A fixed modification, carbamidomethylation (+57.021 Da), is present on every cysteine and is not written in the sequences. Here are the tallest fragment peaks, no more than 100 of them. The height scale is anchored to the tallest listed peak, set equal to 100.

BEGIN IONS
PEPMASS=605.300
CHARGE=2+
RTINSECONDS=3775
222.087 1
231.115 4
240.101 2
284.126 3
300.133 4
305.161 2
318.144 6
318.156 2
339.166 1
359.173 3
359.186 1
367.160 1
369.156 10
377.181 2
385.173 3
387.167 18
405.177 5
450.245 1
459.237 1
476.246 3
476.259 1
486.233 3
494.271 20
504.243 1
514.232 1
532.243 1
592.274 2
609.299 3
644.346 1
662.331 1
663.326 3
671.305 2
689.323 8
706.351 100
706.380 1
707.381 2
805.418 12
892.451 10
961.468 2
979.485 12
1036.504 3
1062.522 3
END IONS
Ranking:
1) VSMSVVSGSSGGR (prob. 60%)
2) VMSSVVSGSSGGR (prob. 30%)
Fragment annotation (first sequence): 706.351: y8, 805.418: y9, 892.451: y10, 318.144: b3, 405.177: b4, 504.243: b5, 359.173: y4-NH3, 689.323: y8-NH3, 300.133: b3-H2O, 387.167: b4-H2O, 486.233: b5-H2O, 377.181: a4

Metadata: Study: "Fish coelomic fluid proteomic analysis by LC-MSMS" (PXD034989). Digestion of the proteins employed trypsin. Source instrument: timsTOF Pro.